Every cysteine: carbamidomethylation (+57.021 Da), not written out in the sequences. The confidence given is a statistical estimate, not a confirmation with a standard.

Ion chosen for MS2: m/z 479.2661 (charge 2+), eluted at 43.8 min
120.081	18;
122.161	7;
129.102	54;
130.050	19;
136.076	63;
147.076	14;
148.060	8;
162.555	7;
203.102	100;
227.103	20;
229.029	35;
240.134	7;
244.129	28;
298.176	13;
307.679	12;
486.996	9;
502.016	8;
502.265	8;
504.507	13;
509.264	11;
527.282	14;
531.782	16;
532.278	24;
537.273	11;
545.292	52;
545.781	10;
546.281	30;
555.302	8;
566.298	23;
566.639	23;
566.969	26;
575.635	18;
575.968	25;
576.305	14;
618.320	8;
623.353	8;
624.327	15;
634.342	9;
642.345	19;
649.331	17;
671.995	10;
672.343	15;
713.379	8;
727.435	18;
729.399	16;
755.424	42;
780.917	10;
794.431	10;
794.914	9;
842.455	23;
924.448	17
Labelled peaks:
  203.10 y2
  545.29 b5
  642.35 b6
  755.42 b7
  842.46 b8
  298.18 y3-H2O
  240.13 b2-H2O
  527.28 b5-H2O
  624.33 b6-H2O
  727.44 a7
Candidates:
  KELSSPISP: 0.99
Molecular formula: C42H72N10O15
Precursor mass error: -0.2 ppm
Share of listed intensity explained: 30%
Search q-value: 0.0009
Protein's organism: Homo sapiens
Order not fixed by the main ion series: K1-S5

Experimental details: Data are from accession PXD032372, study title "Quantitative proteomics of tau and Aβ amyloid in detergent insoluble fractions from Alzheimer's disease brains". The sample material stems from Homo sapiens. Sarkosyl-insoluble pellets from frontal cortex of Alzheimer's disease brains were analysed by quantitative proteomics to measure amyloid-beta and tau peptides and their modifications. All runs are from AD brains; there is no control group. The sample: material: frontal cortex; clinical group: Alzheimer's disease. Digestion: Lys-N. Mass spectrometer Orbitrap Eclipse, fragmentation HCD.